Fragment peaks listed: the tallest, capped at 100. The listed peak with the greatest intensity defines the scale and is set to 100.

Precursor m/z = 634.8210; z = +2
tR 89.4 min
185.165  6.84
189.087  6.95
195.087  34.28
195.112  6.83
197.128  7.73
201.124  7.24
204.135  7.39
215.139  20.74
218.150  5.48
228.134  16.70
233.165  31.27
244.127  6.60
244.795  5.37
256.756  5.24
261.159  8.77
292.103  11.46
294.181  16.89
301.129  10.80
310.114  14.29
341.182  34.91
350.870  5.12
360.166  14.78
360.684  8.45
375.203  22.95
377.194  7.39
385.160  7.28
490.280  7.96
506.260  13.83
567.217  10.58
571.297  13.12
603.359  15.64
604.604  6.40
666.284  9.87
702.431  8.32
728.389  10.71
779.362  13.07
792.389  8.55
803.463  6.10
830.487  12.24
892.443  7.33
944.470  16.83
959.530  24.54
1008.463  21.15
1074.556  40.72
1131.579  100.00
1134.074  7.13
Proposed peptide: HGDEQVLIW[Oxidation]R 75%; alternatively something else 25%
Annotated peaks: 195.087 [b(2)], 228.134 [int(QV)], 292.103 [b(3)-H2O], 310.114 [b(3)], 360.166 [y(2)-NH3], 377.194 [y(2)], 490.280 [y(3)], 567.217 [b(5)], 603.359 [y(4)], 666.284 [b(6)], 702.431 [y(5)], 779.362 [b(7)], 830.487 [y(6)], 892.443 [b(8)], 959.530 [y(7)], 1074.556 [y(8)], 1131.579 [y(9)]

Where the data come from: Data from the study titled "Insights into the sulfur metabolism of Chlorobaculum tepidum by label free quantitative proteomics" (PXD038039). The sample comes from Chlorobaculum tepidum TLS. Sample details: material: whole cell lysate; time: 20 hours post incubation. The digestion used trypsin. Precursors were fragmented using HCD.